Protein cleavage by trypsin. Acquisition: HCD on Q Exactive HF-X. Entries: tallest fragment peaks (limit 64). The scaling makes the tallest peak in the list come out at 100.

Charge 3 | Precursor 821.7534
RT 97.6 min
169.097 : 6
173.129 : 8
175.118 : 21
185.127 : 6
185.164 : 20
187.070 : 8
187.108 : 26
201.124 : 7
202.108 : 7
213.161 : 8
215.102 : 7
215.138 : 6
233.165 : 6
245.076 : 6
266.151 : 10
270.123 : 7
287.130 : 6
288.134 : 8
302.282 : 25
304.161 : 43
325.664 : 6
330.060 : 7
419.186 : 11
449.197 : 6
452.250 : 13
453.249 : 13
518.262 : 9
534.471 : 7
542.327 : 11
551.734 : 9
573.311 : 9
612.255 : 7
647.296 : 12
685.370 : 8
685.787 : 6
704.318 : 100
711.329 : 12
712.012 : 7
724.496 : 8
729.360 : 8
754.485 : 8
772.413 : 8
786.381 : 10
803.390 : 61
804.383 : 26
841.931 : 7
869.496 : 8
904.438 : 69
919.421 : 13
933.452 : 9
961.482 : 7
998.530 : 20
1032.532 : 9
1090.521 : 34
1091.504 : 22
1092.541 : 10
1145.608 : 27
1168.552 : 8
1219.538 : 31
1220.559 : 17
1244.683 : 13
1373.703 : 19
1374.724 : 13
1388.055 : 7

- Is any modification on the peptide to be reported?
  No, there is none to report.

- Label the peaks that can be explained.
  y1 +R = 175.118, y2 +E = 304.161, y3 +D = 419.186, y4 +V = 518.262, y5 +E = 647.296, y6 +G = 704.318, y7 +V = 803.390, y8 +T = 904.438, y9 +W = 1090.521, y10 +E = 1219.538, b2 +LV = 213.161, b5 +SNK = 542.327, b7 +VI = 754.485, b8 +D = 869.496, b10 +EF = 1145.608, b10++ = 573.311, b11 +V = 1244.683, y2-NH3 = 287.130, a2 = 185.164, int. VS-H2O = 169.097, int. TV-CO = 173.129, int. GE = 187.070, int. VS = 187.108, int. TV = 201.124, int. VD = 215.102, int. DE = 245.076, int. WT-H2O = 270.123, int. WT = 288.134

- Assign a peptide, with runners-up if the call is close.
  1. LVSNKVIDEFVEWTVGEVDER (99%)

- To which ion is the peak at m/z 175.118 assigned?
  The ion at m/z 175.118 is y1, corresponding to the last residue (R), charge 1+.

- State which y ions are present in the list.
  y1, y2, y3, y4, y5, y6, y7, y8, y9 and y10.